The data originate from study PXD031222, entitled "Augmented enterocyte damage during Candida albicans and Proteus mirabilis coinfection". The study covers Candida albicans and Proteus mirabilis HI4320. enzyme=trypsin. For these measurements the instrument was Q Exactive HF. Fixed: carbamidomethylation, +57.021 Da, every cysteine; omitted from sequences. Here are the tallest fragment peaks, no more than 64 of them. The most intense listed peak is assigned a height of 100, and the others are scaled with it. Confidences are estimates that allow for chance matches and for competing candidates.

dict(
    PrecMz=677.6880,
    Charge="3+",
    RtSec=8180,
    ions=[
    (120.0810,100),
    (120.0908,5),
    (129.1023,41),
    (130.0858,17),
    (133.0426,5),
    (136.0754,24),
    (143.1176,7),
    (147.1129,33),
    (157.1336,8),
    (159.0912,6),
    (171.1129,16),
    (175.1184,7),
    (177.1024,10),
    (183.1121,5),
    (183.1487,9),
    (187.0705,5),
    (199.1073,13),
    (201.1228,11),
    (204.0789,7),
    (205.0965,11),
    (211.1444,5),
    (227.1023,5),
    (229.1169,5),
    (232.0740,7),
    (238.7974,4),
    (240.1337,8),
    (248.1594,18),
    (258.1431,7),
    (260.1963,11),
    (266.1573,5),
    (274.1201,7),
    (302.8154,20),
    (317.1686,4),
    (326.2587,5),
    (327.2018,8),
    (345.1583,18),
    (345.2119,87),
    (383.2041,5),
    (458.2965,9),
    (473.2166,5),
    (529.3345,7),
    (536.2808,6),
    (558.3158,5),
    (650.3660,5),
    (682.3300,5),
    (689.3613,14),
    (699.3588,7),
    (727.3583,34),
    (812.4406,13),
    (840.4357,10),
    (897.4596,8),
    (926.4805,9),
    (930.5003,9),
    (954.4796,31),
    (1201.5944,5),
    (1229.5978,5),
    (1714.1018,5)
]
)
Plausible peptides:
1. RPEVMGGLGGFGALCAIPTK: 99%
Elemental formula: C89H147N25O25S2; Theoretical neutral mass: 2030.0441 Da; Precursor error: -1.0 ppm; Share of listed intensity explained: 79%; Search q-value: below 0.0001; Protein: Phosphoribosylformylglycinamidine cyclo-ligase (purM, B4EY89); Position in protein: 35-54; Protein's organism: Proteus mirabilis; Measured neutral mass: 2030.042 Da
Peak labels: y1 147.11 | y2 248.16 | y3 345.21 | y4 458.30 | y5 529.33 | y6 689.36 | y9 930.50 | b3 383.20 | b7 727.36 | b8 840.44 | b9 897.46 | b10 954.48 | b13 1229.60 | y1-H2O 129.10 | y1-NH3 130.09 | y3-H2O 327.20 | a7 699.36 | a8 812.44 | a10 926.48 | internal GL-CO 143.12 | internal GL 171.11 | internal GF-CO 177.10 | internal IP-CO 183.15 | internal PT 199.11 | internal EV-CO 201.12 | internal CA-CO 204.08 | internal GF 205.10 | internal IP 211.14 | internal PE 227.10 | internal EV 229.12 | internal CA 232.07 | internal LC 274.12 | internal ALC 345.16 | imm(F) 120.08 | imm(C(cam)) 133.04